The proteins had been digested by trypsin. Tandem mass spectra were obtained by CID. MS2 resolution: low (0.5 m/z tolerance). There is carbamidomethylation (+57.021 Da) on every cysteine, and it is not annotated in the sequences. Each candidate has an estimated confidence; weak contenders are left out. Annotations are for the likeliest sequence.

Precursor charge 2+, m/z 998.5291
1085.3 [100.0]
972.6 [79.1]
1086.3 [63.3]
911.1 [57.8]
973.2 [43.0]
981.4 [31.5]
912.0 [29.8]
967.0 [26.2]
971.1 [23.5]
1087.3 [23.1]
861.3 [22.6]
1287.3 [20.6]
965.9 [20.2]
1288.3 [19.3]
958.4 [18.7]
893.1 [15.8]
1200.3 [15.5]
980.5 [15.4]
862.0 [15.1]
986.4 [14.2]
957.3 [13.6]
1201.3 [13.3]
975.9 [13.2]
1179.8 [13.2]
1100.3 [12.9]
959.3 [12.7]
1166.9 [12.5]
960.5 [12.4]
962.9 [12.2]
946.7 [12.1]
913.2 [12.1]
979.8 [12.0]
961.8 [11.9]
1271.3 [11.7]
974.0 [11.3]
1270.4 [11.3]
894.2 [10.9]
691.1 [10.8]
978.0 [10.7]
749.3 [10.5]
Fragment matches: {"1085.3": "y_11", "1086.3": "y_11 isotope", "911.1": "b_8", "912.0": "b_8 isotope", "1287.3": "y_13", "1288.3": "y_13 isotope", "893.1": "b_8-18", "1200.3": "y_12", "1201.3": "y_12 isotope", "1270.4": "y_13-17", "894.2": "b_8-18 isotope", "691.1": "b_6-18", "749.3": "y_7"}
Best hit: YTIAM[Oxidation]LSDPPAALSVVFGK - possible, 60%
Measured neutral mass: 1995.044 Da